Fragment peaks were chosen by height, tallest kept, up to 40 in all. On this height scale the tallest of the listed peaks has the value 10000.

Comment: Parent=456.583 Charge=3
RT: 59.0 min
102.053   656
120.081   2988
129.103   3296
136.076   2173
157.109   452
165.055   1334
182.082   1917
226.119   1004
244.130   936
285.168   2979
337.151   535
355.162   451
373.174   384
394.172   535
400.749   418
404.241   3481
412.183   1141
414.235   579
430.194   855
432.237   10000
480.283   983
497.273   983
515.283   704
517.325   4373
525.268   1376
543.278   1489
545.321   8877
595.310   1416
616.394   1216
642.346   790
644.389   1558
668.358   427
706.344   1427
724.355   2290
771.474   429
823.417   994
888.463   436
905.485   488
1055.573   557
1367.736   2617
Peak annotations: y1 = 182.082 | y4 = 480.283 | y5 = 595.310 | y6 = 724.355 | y7 = 823.417 | b2 = 285.168 | b3 = 432.237 | b4 = 545.321 | b5 = 644.389 | b7 = 888.463 | y6-H2O = 706.344 | b9-H2O = 1055.573 | a3 = 404.241 | a4 = 517.325 | a5 = 616.394 | precursor = 1367.736 | int. DK = 244.130 | int. EDK-H2O = 355.162 | int. EDK = 373.174 | int. DKGL = 414.235 | int. EDKG = 430.194 | immonium F = 120.081 | immonium Y = 136.076
Suggested sequence: RQFLVEDKGLY - 0.99
Modifications: none
Intensity explained: 77%
Source protein: Protein transport protein Sec24D (SEC24D, O94855)
Position in protein: 1001-1011
Species: Homo sapiens
Neutral mass: 1366.727 Da
Residues whose order the peaks leave open: R1-Q2, K8-L10

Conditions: The material is from Homo sapiens. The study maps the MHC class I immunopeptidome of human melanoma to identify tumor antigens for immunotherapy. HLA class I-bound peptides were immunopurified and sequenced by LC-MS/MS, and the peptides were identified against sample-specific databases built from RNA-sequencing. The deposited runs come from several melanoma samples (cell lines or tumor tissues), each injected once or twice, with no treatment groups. Sample details: extract: MHC class I immunoprecipitated peptides. Proteolytic digestion was not part of the sample preparation. Mass spectrometer: orbitrap.